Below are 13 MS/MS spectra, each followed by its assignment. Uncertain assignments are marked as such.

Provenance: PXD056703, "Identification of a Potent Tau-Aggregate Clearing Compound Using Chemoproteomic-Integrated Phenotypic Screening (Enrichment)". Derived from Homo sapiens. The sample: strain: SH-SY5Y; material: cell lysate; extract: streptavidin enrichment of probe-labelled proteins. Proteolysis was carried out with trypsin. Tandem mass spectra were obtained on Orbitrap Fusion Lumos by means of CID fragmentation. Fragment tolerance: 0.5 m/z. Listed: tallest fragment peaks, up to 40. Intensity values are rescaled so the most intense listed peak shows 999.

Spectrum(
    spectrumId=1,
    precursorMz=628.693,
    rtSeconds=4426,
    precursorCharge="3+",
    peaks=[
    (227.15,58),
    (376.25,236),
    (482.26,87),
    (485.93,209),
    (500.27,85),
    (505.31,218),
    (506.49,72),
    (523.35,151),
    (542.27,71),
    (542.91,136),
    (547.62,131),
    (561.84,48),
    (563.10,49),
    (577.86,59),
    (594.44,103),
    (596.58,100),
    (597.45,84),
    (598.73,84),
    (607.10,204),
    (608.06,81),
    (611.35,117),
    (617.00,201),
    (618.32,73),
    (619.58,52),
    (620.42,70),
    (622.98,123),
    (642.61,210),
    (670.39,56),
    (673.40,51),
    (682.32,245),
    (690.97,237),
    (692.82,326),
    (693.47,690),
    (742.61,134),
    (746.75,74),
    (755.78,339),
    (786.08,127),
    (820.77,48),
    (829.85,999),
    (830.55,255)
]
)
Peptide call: LLSSVTAELPEDK[TMT6plex]PR (prob. 99%)
Species: Homo sapiens
Interpreted peaks:
- 485.93: y6++
- 542.27: y7++
- 607.10: y8++
- 642.61: y9++
- 692.82: y10++
- 742.61: y11++
- 786.08: y12++
- 829.85: y13++
- 227.15: b2+
- 500.27: b5+
- 611.35: y3-H2O+
- 482.26: b5-H2O+
- 561.84: b11-H2O++
- 622.98: parent-H2O+++

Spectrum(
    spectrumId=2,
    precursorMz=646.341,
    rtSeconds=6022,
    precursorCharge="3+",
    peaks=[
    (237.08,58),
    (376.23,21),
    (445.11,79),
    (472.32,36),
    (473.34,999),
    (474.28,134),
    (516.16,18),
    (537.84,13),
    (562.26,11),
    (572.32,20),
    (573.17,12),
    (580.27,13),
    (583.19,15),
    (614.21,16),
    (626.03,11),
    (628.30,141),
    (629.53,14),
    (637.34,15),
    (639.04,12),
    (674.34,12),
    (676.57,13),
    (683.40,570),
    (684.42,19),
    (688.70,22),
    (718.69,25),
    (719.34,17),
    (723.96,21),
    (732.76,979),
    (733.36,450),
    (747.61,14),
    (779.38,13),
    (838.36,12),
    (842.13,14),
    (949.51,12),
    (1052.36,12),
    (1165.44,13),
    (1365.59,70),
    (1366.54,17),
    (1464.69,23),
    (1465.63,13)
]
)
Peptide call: EGEEAGPGDPLLEAVPK[TMT6plex] (prob. 99%)
Species: Homo sapiens
Interpreted peaks:
- 376.23: y1+
- 473.34: y2+
- 237.08: y2++
- 445.11: b4+
- 516.16: b5+
- 1365.59: b14+
- 1464.69: b15+
- 732.76: b15++
- 723.96: b15-H2O++
- 683.40: b14++ or y11++
- 474.28: y2+ isotope
- 1366.54: b14+ isotope
- 1465.63: b15+ isotope

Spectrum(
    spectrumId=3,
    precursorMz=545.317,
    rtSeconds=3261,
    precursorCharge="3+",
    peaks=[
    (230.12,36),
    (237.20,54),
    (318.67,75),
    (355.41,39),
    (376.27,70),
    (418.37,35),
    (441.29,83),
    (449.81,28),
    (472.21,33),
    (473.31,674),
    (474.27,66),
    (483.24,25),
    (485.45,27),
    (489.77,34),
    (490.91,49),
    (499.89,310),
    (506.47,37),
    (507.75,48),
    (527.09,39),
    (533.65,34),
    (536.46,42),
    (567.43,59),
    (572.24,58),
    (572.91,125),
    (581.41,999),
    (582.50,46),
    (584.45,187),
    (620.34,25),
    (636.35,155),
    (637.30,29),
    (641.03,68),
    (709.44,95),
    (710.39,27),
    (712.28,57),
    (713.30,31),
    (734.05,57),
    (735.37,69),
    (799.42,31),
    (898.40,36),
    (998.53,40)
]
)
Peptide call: K[TMT6plex]YVSQYYPK[TMT6plex] (prob. 70%); [TMT6plex]-KYVSQYYPK[TMT6plex] (prob. 15%)
Same sequence; the site is what is uncertain.
Species: Homo sapiens
Interpreted peaks (best match):
- 376.27: y1+
- 473.31: y2+
- 237.20: y2++
- 636.35: y3+
- 799.42: y4+
- 507.75: y6++
- 620.34: b3+
- 418.37: b5++
- 998.53: b6+
- 499.89: b6++
- 581.41: b7++
- 474.27: y2+ isotope
- 637.30: y3+ isotope

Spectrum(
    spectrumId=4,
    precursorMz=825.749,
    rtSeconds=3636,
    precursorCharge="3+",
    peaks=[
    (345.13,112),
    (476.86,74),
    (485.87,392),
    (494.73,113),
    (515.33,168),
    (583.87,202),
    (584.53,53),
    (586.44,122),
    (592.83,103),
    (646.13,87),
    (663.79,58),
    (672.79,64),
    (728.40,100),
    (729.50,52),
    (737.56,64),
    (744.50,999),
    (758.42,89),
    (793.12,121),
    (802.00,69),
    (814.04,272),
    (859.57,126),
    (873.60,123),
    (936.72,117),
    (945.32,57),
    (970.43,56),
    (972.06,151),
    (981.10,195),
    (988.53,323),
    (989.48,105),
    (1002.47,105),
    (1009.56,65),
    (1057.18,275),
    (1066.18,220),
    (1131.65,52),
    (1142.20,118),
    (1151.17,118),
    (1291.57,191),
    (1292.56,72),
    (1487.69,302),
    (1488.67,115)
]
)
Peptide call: [TMT6plex]-KGVSQTGTPVC[Carbamidomethyl]EEDGDAGLGIR (prob. 60%); K[TMT6plex]GVSQTGTPVC[Carbamidomethyl]EEDGDAGLGIR (prob. 35%)
Same sequence; the site is what is uncertain.
Species: Homo sapiens
Interpreted peaks (best match):
- 345.13: y3+
- 515.33: y5+
- 586.44: y6+
- 758.42: y8+
- 1002.47: y10+
- 1131.65: y11+
- 1291.57: y12+
- 646.13: y12++
- 1487.69: y14+
- 744.50: y14++
- 988.53: b8+
- 494.73: b8++
- 592.83: b10++
- 672.79: b11++
- 737.56: b12++
- 802.00: b13++
- 945.32: b16++
- 981.10: b17++
- 1009.56: b18++
- 1066.18: b19++
- 1151.17: b21++
- 970.43: b8-H2O+
- 485.87: b8-H2O++
- 583.87: b10-H2O++
- 663.79: b11-H2O++
- 728.40: b12-H2O++
- 793.12: b13-H2O++
- 936.72: b16-H2O++
- 972.06: b17-H2O++
- 1057.18: b19-H2O++
- 1142.20: b21-H2O++
- 859.57: b14++ or a7+
- 873.60: y9+ or y17++
- 989.48: b8+ isotope
- 1292.56: y12+ isotope
- 1488.67: y14+ isotope

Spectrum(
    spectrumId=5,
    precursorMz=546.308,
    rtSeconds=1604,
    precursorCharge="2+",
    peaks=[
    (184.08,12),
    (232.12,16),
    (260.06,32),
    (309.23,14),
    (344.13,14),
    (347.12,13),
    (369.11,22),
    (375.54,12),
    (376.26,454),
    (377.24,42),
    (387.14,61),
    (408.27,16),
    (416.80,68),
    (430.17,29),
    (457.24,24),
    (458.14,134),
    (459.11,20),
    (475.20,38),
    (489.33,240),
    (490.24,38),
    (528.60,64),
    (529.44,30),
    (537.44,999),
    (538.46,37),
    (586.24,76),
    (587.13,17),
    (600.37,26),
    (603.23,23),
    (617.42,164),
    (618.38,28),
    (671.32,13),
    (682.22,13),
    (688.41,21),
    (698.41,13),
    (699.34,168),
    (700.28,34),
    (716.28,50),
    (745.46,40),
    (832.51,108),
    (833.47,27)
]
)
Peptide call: QMSGAQIK[TMT6plex] (prob. 99%)
Interpreted peaks:
- 376.26: y1+
- 489.33: y2+
- 617.42: y3+
- 688.41: y4+
- 745.46: y5+
- 832.51: y6+
- 416.80: y6++
- 260.06: b2+
- 347.12: b3+
- 475.20: b5+
- 603.23: b6+
- 716.28: b7+
- 600.37: y3-NH3+
- 387.14: b4-NH3+
- 457.24: b5-H2O+
- 458.14: b5-NH3+
- 586.24: b6-NH3+
- 699.34: b7-NH3+
- 232.12: a2+
- 537.44: parent-H2O++
- 377.24: y1+ isotope
- 459.11: b5-NH3+ isotope
- 490.24: y2+ isotope
- 587.13: b6-NH3+ isotope
- 618.38: y3+ isotope
- 700.28: b7-NH3+ isotope
- 833.47: y6+ isotope

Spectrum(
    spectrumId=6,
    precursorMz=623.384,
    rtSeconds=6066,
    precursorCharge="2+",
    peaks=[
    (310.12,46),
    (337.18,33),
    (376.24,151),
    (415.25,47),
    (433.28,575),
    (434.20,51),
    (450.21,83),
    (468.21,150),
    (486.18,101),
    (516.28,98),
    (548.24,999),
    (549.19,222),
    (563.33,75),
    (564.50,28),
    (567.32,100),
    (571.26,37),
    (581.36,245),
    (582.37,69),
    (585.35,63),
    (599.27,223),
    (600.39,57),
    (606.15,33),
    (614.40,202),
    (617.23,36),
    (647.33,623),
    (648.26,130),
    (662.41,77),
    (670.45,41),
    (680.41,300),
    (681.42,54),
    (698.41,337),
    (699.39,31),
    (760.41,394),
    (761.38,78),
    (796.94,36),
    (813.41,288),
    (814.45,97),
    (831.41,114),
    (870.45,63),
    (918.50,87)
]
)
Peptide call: LTLSALVDGK[TMT6plex] (prob. 99%)
Species: Homo sapiens
Interpreted peaks:
- 376.24: y1+
- 433.28: y2+
- 548.24: y3+
- 647.33: y4+
- 760.41: y5+
- 831.41: y6+
- 918.50: y7+
- 516.28: y8++
- 567.32: y9++
- 486.18: b5+
- 599.27: b6+
- 698.41: b7+
- 813.41: b8+
- 870.45: b9+
- 310.12: b3-H2O+
- 468.21: b5-H2O+
- 581.36: b6-H2O+
- 680.41: b7-H2O+
- 571.26: a6+
- 670.45: a7+
- 614.40: parent-H2O++
- 434.20: y2+ isotope
- 549.19: y3+ isotope
- 582.37: b6-H2O+ isotope
- 600.39: b6+ isotope
- 648.26: y4+ isotope
- 681.42: b7-H2O+ isotope
- 699.39: b7+ isotope
- 761.38: y5+ isotope

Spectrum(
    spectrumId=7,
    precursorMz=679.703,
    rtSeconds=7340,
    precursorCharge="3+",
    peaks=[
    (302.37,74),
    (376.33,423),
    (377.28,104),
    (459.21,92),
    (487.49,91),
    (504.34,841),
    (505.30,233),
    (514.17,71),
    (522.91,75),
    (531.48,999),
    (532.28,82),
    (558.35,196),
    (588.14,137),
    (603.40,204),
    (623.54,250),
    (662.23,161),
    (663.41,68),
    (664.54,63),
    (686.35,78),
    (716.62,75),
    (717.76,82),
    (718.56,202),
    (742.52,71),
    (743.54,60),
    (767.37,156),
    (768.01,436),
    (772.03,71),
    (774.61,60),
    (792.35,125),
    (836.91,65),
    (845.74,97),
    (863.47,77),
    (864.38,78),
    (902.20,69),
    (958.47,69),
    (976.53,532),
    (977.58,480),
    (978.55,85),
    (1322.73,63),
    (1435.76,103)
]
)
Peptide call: AYLESEVAISEELVQK[TMT6plex] (prob. 99%)
Species: Homo sapiens
Interpreted peaks:
- 376.33: y1+
- 504.34: y2+
- 603.40: y3+
- 302.37: y3++
- 716.62: y4+
- 531.48: y7++
- 623.54: y9++
- 902.20: y14++
- 792.35: b7+
- 863.47: b8+
- 976.53: b9+
- 717.76: b13++
- 767.37: b14++
- 772.03: y12-H2O++
- 459.21: b4-H2O+
- 958.47: b9-H2O+
- 588.14: y8++ or b11-H2O++
- 845.74: y13++ or y5+
- 377.28: y1+ isotope
- 505.30: y2+ isotope

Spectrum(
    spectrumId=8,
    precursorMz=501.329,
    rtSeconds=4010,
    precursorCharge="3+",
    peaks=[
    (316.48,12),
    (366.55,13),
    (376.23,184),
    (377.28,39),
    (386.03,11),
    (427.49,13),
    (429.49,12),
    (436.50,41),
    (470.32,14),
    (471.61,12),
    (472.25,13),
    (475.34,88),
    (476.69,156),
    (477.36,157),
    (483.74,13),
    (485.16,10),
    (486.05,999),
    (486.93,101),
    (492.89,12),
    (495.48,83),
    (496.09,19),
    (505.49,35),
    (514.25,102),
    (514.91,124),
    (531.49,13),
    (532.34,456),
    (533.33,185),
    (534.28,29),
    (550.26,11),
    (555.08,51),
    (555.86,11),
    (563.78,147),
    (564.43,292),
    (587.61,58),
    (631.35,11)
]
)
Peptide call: K[TMT6plex]IGLETVGVK[TMT6plex] (prob. 40%); [TMT6plex]-KIGLETVGVK[TMT6plex] (prob. 40%)
Same sequence; the site is what is uncertain.
Species: Homo sapiens
Interpreted peaks (best match):
- 376.23: y1+
- 475.34: y2+
- 532.34: y3+
- 436.50: b6++
- 486.05: b7++
- 505.49: b8-H2O++
- 555.08: b9-H2O++
- 514.25: b8++ or y3-H2O+
- 563.78: b9++ or y9-H2O++
- 495.48: parent-H2O+++
- 377.28: y1+ isotope
- 533.33: y3+ isotope

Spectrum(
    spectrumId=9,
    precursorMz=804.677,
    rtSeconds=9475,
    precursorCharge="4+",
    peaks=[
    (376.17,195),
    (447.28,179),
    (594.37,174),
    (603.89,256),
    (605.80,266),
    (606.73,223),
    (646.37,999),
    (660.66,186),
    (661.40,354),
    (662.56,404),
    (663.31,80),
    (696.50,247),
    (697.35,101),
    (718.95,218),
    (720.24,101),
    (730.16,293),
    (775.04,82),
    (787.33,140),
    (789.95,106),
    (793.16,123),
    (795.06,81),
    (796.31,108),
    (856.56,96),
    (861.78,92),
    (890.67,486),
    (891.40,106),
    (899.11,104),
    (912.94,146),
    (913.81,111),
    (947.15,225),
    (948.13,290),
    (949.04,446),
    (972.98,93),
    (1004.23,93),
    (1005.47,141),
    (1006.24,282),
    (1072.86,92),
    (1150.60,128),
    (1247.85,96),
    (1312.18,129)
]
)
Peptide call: LGRPTLSSEVGIIIC[Carbamidomethyl]DIANPASLDEM[Oxidation]AK[TMT6plex] (prob. 90%)
Species: Homo sapiens
Interpreted peaks:
- 376.17: y1+
- 447.28: y2+
- 594.37: y3+
- 603.89: y9++
- 696.50: y11++
- 890.67: y14++
- 947.15: y15++
- 605.80: b12++
- 662.56: b13++
- 718.95: b14++
- 856.56: b16++
- 912.94: b17++
- 1005.47: b19++
- 789.95: b15-H2O++

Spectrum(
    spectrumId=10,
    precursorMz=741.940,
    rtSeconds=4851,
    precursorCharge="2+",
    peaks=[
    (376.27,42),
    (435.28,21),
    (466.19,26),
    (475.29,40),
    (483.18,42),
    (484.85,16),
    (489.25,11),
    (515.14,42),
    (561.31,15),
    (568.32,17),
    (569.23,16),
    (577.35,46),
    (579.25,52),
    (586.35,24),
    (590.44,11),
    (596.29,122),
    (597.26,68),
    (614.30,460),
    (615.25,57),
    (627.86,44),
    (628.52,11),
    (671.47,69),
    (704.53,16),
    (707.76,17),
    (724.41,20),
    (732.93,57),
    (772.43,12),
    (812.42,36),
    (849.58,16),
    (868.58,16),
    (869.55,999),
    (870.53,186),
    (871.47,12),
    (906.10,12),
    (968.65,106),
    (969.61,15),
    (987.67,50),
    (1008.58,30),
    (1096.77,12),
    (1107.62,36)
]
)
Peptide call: DLTGQVPTPVVK[TMT6plex] (prob. 99%)
Species: Homo sapiens
Interpreted peaks:
- 376.27: y1+
- 475.29: y2+
- 671.47: y4+
- 869.55: y6+
- 435.28: y6++
- 968.65: y7+
- 577.35: y9++
- 627.86: y10++
- 515.14: b5+
- 614.30: b6+
- 812.42: b8+
- 1008.58: b10+
- 1107.62: b11+
- 596.29: b6-H2O+
- 586.35: a6+
- 732.93: parent-H2O++
- 615.25: b6+ isotope
- 870.53: y6+ isotope
- 969.61: y7+ isotope

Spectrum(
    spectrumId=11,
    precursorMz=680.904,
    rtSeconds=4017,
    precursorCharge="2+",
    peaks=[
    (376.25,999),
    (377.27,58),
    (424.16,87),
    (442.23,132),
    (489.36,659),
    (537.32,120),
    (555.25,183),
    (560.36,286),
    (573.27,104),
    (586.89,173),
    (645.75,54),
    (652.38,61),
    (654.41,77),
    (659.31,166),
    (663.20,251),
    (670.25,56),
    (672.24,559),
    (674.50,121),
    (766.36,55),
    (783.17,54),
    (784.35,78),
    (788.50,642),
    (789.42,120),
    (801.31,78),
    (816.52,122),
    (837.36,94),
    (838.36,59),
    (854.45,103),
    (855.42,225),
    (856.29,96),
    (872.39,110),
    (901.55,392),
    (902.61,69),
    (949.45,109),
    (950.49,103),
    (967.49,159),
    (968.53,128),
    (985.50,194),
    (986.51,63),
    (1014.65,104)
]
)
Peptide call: STGTLLNNAIK[TMT6plex] (prob. 99%)
Species: Bos taurus
Interpreted peaks:
- 376.25: y1+
- 489.36: y2+
- 560.36: y3+
- 674.50: y4+
- 788.50: y5+
- 901.55: y6+
- 1014.65: y7+
- 586.89: y9++
- 573.27: b6+
- 801.31: b8+
- 872.39: b9+
- 985.50: b10+
- 442.23: b5-H2O+
- 555.25: b6-H2O+
- 670.25: b7-NH3+
- 784.35: b8-NH3+
- 854.45: b9-H2O+
- 855.42: b9-NH3+
- 967.49: b10-H2O+
- 659.31: a7+
- 672.24: parent-H2O++
- 377.27: y1+ isotope
- 789.42: y5+ isotope
- 856.29: b9-NH3+ isotope
- 902.61: y6+ isotope
- 986.51: b10+ isotope

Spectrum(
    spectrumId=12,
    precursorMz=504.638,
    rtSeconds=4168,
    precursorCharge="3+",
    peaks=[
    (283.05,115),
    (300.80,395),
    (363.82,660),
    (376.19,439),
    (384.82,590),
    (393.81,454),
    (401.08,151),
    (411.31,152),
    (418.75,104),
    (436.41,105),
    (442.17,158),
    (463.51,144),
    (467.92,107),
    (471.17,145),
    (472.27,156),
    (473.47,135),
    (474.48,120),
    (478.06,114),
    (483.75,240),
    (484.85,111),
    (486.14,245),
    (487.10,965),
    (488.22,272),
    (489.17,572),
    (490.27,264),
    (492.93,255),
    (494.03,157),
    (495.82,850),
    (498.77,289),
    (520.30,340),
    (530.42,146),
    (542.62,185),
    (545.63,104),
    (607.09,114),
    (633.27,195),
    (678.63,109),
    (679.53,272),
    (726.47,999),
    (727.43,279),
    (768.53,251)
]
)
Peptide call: EGLEK[TMT6plex]PVEIIR (prob. 99%)
Species: Homo sapiens
Interpreted peaks:
- 530.42: y4+
- 726.47: y6+
- 363.82: y6++
- 542.62: y7++
- 607.09: y8++
- 393.81: b5++
- 442.17: b6++
- 384.82: b5-H2O++
- 498.77: parent-H2O+++
- 727.43: y6+ isotope

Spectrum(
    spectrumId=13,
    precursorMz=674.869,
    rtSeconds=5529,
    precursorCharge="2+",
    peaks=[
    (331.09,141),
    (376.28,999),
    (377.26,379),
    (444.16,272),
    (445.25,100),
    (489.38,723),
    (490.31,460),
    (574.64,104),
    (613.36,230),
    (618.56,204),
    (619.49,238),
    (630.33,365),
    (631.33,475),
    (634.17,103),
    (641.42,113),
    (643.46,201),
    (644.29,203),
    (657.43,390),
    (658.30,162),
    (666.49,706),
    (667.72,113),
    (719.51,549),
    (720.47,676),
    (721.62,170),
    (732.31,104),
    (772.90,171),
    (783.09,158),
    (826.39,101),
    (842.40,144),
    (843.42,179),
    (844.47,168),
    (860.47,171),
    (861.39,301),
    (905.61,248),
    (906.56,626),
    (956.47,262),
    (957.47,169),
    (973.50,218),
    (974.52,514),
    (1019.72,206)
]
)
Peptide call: SNELWTEIK[TMT6plex] (prob. 99%)
Species: Homo sapiens
Interpreted peaks:
- 376.28: y1+
- 489.38: y2+
- 618.56: y3+
- 719.51: y4+
- 905.61: y5+
- 574.64: y7++
- 631.33: y8++
- 331.09: b3+
- 444.16: b4+
- 630.33: b5+
- 860.47: b7+
- 973.50: b8+
- 613.36: b5-NH3+
- 842.40: b7-H2O+
- 843.42: b7-NH3+
- 956.47: b8-NH3+
- 445.25: b4+ isotope
- 957.47: b8-NH3+ isotope